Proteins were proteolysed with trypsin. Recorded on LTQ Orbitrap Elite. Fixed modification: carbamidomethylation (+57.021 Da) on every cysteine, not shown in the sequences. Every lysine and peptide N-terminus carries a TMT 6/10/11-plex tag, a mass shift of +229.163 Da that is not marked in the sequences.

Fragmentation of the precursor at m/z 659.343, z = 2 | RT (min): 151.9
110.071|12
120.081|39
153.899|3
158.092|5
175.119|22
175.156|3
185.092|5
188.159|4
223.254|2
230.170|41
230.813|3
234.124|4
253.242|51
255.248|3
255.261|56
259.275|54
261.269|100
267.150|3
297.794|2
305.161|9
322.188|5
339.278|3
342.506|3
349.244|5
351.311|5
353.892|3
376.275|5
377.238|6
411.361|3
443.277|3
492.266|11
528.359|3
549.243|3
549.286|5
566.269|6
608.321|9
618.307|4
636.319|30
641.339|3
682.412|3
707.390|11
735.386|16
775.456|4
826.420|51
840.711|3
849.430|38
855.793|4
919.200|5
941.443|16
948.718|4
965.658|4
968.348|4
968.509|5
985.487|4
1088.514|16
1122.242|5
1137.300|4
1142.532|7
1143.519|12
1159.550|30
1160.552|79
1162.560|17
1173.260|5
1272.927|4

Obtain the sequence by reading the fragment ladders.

Precursor m/z = 659.343, charge = 2+, neutral mass = 1316.671 Da.

y-ion ladder, read starting at the C-terminus, from H2O plus a proton (19.018):
y1 175.119: +156.101 = R
y2 322.188: +147.069 = F
y ion 826.420: +504.232 = an open gap
y ion 941.443: +115.023 = D
End of the y ladder to MH+: 376.24 = F with the terminal +229.16

Reading the b ions from the N-terminus, with a proton (1.007) as the start:
b1 377.238: +376.231 = F with the terminal +229.16
b2 492.266: +115.028 = D
b3 549.286: +57.020 = G
b4 636.319: +87.033 = S
b5 735.386: +99.067 = V
b6 849.430: +114.044 = N
MH+ minus water minus the last b ion: 450.24 = an open gap

Across the two ladders, b 849.430 to the complement of y 322.188: 147.07 = F

So the match is FDGSVNFFR, and its mass works out to 1316.672 Da.

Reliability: 99%
Peak labels:
* 175.119 = y1
* 322.188 = y2
* 826.420 = y7
* 941.443 = y8
* 377.238 = b1
* 492.266 = b2
* 549.286 = b3
* 636.319 = b4
* 735.386 = b5
* 849.430 = b6
* 158.092 = y1-NH3
* 305.161 = y2-NH3
* 566.269 = y4-NH3
* 618.307 = b4-H2O
* 349.244 = a1
* 608.321 = a4
* 707.390 = a5
* 120.081 = immonium F
* 230.170 = tag ion